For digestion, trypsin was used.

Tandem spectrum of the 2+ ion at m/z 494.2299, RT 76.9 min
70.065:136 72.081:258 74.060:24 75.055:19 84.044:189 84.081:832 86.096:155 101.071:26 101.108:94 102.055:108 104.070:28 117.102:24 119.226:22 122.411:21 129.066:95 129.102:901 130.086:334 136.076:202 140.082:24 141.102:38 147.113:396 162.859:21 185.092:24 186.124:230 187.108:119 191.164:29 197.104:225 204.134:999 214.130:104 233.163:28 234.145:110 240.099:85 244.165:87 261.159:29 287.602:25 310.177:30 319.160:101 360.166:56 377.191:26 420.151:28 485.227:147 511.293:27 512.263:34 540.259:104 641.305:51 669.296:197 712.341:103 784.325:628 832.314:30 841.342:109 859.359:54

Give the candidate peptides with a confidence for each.
GRYYEN(deam)GK
Confidence: 0.99

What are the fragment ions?
E-H2O immonium 84.044; K-NH3 immonium 84.081; K immonium 101.108; E immonium 102.055; y1-H2O 129.102; y1-NH3 130.086; Y immonium 136.076; y1 147.113; y2-H2O 186.124; y2-NH3 187.108; b2-NH3 197.104; y2 204.134; b2 214.130; y3 319.160; b3-NH3 360.166; b3 377.191; parent-H2O²⁺ 485.227; a4 512.263; b4 540.259; a5 641.305; b5 669.296; b6 784.325; b7 841.342

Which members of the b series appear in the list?
b2, b3, b4, b5, b6 and b7.